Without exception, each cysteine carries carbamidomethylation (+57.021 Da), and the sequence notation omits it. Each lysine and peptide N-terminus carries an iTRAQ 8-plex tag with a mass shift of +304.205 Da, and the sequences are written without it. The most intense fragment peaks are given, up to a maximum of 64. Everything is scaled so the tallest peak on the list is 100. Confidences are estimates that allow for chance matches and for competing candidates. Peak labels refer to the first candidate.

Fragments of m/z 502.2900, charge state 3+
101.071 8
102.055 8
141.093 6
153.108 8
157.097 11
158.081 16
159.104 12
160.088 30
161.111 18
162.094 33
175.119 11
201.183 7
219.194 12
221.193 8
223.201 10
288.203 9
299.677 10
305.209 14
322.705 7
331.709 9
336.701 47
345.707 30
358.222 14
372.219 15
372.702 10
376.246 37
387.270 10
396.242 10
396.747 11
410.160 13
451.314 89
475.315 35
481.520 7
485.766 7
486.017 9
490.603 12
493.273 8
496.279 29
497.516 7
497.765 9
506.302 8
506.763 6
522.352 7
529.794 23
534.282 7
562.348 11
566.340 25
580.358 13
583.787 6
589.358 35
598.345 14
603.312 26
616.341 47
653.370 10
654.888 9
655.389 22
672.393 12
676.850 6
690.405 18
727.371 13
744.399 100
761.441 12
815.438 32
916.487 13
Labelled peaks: immonium Q 101.071, y(1) 175.119, y(2) 288.203, cleaved tag 305.209, y(6)++ 372.702, b(1) 376.246, y(3) 387.270, b(2) 475.315, prec-H2O+++ 496.279, y(9)-H2O++ 506.763, b(3) 589.358, y(5) 616.341, b(4)-H2O 672.393, b(4) 690.405, y(6)-NH3 727.371, y(6) 744.399, b(5) 761.441, y(7) 815.438, y(8) 916.487
Top hit: AVNTAQNDVLR
Reliability: 90%
Chemical formula: C56[13C]7H109N20[15N]O21
Mass error: +11.3 ppm
Explained intensity: 40%
Protein match: Uncharacterized protein (PTTT1_LOCUS7820, A0A8J9SZT2)
Residues: 87-97
Order taken from the database: N7-D8

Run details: The sample comes from Phaeodactylum tricornutum. Sample details: material: cells. Proteins were digested with trypsin. Mass spectrometer used: LTQ Orbitrap Velos.